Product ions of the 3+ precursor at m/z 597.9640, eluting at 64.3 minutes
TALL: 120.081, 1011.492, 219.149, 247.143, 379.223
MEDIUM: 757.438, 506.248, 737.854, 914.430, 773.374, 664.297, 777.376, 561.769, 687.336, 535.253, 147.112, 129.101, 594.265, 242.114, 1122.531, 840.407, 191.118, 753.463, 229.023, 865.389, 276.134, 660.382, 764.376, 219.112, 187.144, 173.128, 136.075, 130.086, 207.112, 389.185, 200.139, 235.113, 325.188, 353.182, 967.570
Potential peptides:
1) VFATSFQPHIEEC[+57.0215]VK (very high, 99%)
PTMs: carbamidomethylation on C13
Elemental formula: C81H122N20O24S
Monoisotopic mass: 1790.8662 Da
Precursor mass error: +2.2 ppm
Share of listed intensity explained: 74%
Backbone bonds with an ion: 9 of 14
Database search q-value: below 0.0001
Protein: Protein unc-13 homolog A (UNC13A, Q9UPW8)
Location: 1303-1317
Species: Homo sapiens
Residues the ladder does not order: V1-F2, S5-Q7, E12-V14
Fragment matches:
147.112	y_1
535.253	y_4
664.297	y_5
777.376	y_6
914.430	y_7
1011.492	y_8
506.248	y_8²⁺
687.336	y_11²⁺
737.854	y_12²⁺
773.374	y_13²⁺
247.143	b_2
129.101	y_1-H2O
130.086	y_1-NH3
389.185	y_3-NH3
1122.531	y_9-NH3
561.769	y_9-NH3²⁺
219.149	a_2
191.118	FA-CO internal
219.112	FA internal
276.134	FQ internal
120.081	imm F
Further peaks fit a co-eluting peptide: NLPLPPPPPPR, 2+, precursor 597.85. Ions: b_3 325.188, y_6 660.382, y_7 757.438, y_9 967.570

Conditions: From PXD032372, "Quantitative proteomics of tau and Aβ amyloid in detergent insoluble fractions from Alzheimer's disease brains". Biological source: Homo sapiens. Recorded for this sample: material: frontal cortex; clinical group: Alzheimer's disease. For digestion, trypsin was used. The peptide ions were fragmented by HCD; the mass spectrometer was Orbitrap Eclipse.